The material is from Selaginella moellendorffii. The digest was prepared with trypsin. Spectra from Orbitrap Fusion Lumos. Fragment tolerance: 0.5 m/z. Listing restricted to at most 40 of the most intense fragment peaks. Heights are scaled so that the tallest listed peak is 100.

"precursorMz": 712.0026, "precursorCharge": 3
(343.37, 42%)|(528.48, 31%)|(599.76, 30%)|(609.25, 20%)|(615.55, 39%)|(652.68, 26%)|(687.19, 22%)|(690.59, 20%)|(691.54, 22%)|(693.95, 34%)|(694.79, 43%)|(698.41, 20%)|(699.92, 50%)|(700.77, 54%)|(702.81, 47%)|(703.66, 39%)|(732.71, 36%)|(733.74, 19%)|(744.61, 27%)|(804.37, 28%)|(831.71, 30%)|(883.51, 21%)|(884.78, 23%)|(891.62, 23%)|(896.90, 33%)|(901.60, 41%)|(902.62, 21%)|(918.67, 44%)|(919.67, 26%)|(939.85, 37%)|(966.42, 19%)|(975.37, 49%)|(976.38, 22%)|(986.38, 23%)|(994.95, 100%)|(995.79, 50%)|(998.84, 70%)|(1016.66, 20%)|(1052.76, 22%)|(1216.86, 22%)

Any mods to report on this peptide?
Nope.

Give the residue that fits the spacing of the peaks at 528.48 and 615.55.
Gap 87.07: serine (S), residue mass 87.03.

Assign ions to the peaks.
343.37 = y3 +PVK, 528.48 = y5 +GQ, 615.55 = y6 +S, 744.61 = y7 +E, 831.71 = y8 +S, 918.67 = y9 +S, 939.85 = y17++, 975.37 = y18++ +A, 901.60 = b8, 1016.66 = b9 +D, 1216.86 = b11 +SL, 609.25 = b11++, 652.68 = b12++ +S, 698.41 = b7-NH3, 883.51 = b8-H2O, 687.19 = b13-H2O++, 902.62 = b8 13C, 919.67 = y9 13C

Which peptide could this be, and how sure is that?
#1 NAATEDLWDSLSSESGQPVK: 0.99

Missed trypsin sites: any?
No missed sites.

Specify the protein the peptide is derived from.
Aminopeptidase (SELMODRAFT_446442, D8SRF0), residues 462 to 481 (other genes whose proteins hold it: 1).